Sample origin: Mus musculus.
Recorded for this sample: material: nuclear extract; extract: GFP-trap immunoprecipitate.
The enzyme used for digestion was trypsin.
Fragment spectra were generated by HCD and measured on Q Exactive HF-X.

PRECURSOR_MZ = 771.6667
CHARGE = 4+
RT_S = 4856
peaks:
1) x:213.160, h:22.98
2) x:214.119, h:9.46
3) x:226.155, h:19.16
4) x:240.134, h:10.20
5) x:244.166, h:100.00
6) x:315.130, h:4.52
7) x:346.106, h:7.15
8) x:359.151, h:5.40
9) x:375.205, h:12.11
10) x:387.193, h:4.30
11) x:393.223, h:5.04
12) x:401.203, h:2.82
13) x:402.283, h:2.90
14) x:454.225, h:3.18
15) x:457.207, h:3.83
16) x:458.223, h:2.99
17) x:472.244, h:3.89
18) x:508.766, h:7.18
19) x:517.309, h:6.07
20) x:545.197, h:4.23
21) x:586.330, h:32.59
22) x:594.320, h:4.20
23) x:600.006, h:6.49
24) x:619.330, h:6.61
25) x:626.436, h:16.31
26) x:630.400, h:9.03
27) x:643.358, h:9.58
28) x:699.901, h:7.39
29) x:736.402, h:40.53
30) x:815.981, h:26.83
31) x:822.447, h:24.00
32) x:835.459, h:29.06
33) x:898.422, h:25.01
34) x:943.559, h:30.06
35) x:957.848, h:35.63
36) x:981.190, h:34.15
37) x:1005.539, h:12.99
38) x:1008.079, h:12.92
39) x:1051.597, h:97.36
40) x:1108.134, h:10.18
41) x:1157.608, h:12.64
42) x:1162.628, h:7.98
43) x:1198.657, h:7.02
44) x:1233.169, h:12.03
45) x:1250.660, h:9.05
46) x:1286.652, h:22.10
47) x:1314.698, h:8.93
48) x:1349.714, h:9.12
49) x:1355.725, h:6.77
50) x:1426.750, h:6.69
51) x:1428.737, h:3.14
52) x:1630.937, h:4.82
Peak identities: 214.119 b3; 226.155 y2-18; 244.166 y2; 315.130 internal-AQD; 375.205 y3; 457.207 b5; 458.223 internal-EKEA; 600.006 y16^3; 619.330 y5; 643.358 y11^2; 699.901 y12^2; 822.447 b23^3; 835.459 y15^2; 981.190 y26^3; 1157.608 b11; 1233.169 b23^2; 1286.652 b12
Putative peptide: AAAQDQVRGFLEKEAAIVSRPLNPFMPK
Posterior probability: 0.90
Explained intensity: 39%
Backbone bonds with an ion: 11 of 27
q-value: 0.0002
Protein: Nitric oxide synthase-interacting protein (Nosip, Q9D6T0)
Stretches of unproven order: Q4-D5, Q6-L11, E14-A16, V18-N23, P24-F25, P27-K28